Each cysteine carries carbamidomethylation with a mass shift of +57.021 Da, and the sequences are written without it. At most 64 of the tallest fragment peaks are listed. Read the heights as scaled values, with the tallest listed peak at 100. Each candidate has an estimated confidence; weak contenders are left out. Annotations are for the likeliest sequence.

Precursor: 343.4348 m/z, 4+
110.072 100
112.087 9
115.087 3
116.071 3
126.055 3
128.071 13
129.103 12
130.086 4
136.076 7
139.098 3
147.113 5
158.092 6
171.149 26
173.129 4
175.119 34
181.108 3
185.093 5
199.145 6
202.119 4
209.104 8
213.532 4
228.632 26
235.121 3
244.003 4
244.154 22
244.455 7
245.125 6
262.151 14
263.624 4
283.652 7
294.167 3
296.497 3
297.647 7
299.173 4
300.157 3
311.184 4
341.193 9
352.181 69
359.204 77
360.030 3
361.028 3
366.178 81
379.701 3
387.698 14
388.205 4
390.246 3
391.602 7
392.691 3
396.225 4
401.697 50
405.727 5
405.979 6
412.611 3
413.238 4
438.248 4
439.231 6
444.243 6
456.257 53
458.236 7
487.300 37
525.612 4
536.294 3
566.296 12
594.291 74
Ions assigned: y1 +R at 175.119, y2 +S at 262.151, y3 +P at 359.204, y4 +P at 456.257, y4^2+ at 228.632, b2 +RH at 294.167, b4 +YH at 594.291, b4^2+ at 297.647, b5^2+ +H at 366.178, b5^3+ at 244.455, b6^2+ +A at 401.697, b7^2+ +L at 458.236, y1-NH3 at 158.092, y2-NH3 at 245.125, y3-H2O at 341.193, y4-H2O at 438.248, y4-NH3 at 439.231, b6-H2O^2+ at 392.691, a4 at 566.296, int HA-CO at 181.108, int PS at 185.093, int HA at 209.104, H immonium at 110.072, R-NH3 immonium at 112.087, Y immonium at 136.076
Putative IDs:
1. RHYHHALPPSR - 99%
PTMs: none; Elemental formula: C61H91N23O14; Monoisotopic mass: 1369.7116 Da; Explained intensity: 65%; Backbone bonds with an ion: 8 of 10; From protein: Neurosecretory protein VGF (VGF, O15240); Protein positions: 564-574; Species: Homo sapiens; Precursor neutral mass: 1369.710 Da; Stretches of unproven order: R1-H2, Y3-H4

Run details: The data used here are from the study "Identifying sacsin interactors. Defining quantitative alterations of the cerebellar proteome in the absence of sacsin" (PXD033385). Organisms in this study: Homo sapiens and Mus musculus. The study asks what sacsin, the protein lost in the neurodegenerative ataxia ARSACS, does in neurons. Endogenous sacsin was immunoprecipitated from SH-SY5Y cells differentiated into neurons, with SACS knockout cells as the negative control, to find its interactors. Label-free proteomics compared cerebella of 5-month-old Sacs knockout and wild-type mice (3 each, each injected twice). Conditions of this sample: strain: SH-SY5Y; material: SH-SY5Y cells differentiated into neurons; genotype: SACS knockout; treatment: anti-sacsin immunoprecipitation; extract: sacsin immunoprecipitation eluate; method: Q Exactive HF. The protein sample was treated with trypsin for digestion. MS2 fragmentation method: HCD.